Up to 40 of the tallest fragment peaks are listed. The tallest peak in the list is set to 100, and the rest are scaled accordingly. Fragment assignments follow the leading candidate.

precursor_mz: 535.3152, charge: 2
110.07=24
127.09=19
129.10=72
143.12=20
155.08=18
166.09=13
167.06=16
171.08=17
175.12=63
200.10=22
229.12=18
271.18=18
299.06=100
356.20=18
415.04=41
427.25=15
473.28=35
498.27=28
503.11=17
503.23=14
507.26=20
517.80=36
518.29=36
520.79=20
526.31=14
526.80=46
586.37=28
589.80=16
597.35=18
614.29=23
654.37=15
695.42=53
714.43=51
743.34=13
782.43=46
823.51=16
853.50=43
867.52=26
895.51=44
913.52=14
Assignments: y1 175.12 | b2 200.10 | y2-NH3 271.18 | b3 356.20 | y7-NH3(2+) 427.25 | y4 473.28 | precursor-H2O(2+) 526.31 | precursor-NH3(2+) 526.80 | y5 586.37 | b5 597.35 | b6 654.37 | y6 714.43 | b7 782.43 | y7-NH3 853.50 | a8 867.52 | b8 895.51
Peptide call: AQRQLGQLR
Match confidence: 99%
Mods: none
Molecular formula: C44H80N18O13
Theoretical neutral mass: 1068.6152 Da
Precursor error: +0.6 ppm
Bonds covered: 7 of 8
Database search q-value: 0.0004
Organism: Homo sapiens
Neutral mass: 1068.616 Da

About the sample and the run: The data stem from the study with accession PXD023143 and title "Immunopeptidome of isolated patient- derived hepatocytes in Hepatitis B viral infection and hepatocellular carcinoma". Sampled organism(s): Homo sapiens. The peptides were analyzed without enzymatic digestion. Fragment spectra were generated by HCD and measured on Orbitrap Fusion Lumos.